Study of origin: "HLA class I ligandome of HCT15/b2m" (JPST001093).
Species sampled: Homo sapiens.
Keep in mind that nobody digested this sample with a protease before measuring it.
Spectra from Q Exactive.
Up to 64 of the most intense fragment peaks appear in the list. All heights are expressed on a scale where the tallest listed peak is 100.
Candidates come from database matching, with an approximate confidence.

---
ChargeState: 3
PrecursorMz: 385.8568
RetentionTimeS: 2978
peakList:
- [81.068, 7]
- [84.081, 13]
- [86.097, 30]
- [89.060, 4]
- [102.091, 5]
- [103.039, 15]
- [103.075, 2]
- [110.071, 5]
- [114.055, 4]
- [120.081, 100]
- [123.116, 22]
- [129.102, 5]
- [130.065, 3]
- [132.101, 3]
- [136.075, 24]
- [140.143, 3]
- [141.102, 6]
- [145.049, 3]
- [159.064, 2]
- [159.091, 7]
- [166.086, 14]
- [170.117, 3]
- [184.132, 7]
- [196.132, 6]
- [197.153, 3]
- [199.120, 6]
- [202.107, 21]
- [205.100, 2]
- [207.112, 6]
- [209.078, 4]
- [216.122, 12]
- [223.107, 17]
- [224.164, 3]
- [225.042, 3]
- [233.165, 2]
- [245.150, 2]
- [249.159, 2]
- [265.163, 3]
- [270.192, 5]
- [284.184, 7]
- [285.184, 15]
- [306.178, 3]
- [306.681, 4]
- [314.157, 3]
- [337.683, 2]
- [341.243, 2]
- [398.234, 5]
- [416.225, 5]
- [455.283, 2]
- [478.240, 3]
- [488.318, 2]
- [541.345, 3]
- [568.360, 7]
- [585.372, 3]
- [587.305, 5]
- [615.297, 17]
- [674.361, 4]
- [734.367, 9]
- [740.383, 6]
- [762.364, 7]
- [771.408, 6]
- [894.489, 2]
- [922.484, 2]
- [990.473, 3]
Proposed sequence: SYARHFLDF (65%); alternatively SILADDFLDF (25%)
More than one peptide fits the precursor and some of the fragments.
Fragment annotation (first sequence):
  86.097 imm(L/I)
  110.071 imm(H)
  120.081 imm(F)
  136.075 imm(Y)
  166.086 y1
  223.107 a2
  478.240 b4
  587.305 a5
  615.297 b5
  734.367 a6
  762.364 b6
  990.473 b8